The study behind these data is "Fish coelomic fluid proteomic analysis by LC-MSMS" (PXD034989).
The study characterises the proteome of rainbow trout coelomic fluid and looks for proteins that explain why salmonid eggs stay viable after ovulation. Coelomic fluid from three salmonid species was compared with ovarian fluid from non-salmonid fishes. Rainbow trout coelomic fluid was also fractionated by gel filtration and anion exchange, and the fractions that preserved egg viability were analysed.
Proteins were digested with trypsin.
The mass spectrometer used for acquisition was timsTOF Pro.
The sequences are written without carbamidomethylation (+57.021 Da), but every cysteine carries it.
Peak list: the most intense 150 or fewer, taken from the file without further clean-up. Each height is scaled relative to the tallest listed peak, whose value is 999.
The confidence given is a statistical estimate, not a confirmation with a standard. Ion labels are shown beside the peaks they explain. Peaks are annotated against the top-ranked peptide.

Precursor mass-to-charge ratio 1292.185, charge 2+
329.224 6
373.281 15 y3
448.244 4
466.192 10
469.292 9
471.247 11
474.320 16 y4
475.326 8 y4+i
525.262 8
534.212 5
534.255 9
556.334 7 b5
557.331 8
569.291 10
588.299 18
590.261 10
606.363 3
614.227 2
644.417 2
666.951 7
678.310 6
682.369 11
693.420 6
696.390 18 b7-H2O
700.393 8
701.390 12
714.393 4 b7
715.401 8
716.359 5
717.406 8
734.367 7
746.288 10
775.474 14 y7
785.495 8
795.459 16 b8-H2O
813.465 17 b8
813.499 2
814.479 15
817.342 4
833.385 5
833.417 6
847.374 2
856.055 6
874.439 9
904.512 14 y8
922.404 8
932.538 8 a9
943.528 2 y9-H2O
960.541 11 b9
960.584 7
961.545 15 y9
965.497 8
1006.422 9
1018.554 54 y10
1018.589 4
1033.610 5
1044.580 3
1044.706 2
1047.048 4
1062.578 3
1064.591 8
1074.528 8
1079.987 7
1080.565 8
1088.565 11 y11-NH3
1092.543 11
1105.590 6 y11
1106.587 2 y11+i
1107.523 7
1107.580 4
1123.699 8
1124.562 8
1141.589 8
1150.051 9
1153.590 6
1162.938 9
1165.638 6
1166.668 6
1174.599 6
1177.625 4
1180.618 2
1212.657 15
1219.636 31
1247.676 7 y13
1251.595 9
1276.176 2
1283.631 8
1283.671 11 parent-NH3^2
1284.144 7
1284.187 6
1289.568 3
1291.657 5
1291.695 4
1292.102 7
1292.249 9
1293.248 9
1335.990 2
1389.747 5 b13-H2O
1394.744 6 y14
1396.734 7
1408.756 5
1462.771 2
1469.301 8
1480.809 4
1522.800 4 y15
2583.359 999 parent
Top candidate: LLISETGVFTQFAASGGEGIMTILK 90%
PTMs: none; Chemical formula: C117H191N27O36S; Matched intensity: 68%; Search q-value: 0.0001; Precursor neutral mass: 2582.355 Da